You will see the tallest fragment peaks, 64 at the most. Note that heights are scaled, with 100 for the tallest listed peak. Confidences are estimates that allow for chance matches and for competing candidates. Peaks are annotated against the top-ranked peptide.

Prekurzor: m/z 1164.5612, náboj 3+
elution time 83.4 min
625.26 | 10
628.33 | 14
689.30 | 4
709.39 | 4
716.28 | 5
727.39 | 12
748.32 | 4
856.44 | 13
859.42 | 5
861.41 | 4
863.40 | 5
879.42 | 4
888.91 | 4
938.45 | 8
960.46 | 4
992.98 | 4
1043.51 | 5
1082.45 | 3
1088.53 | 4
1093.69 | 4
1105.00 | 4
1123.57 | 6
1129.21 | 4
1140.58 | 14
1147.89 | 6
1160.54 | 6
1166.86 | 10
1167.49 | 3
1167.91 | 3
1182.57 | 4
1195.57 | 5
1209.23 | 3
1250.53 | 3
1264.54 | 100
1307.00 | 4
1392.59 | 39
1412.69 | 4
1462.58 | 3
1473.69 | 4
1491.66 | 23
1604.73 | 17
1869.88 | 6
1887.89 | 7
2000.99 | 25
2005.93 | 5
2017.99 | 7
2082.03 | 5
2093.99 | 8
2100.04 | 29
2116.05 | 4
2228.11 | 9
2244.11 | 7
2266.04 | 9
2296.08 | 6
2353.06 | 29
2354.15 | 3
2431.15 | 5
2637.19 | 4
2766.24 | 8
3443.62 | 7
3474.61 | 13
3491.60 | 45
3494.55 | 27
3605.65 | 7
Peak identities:
628.33: b6
709.39: b7-H2O
727.39: b7
856.44: b8
859.42: y15 2+
863.40: y7
938.45: y17 2+
1123.57: b11-NH3
1140.58: b11
1167.49: y10
1264.54: y11
1392.59: y12
1491.66: y13
1604.73: y14
1869.88: b19-H2O
1887.89: b19
2000.99: b20
2082.03: b21-H2O
2093.99: y19
2100.04: b21
2228.11: b22
Leading candidate: EQVSALVENAVSGNSMGTLIVQPSGC[+57.0215]GEQNM[+15.9949]IR
Probability correct: 0.90
Alternatives: none in contention
Modified residues: carbamidomethylation on C26 and oxidation on M31; Share of listed intensity explained: 53%; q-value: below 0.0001; Measured neutral mass: 3490.662 Da

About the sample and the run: The protein sample was treated with trypsin for digestion. Instrument for these spectra: timsTOF Pro.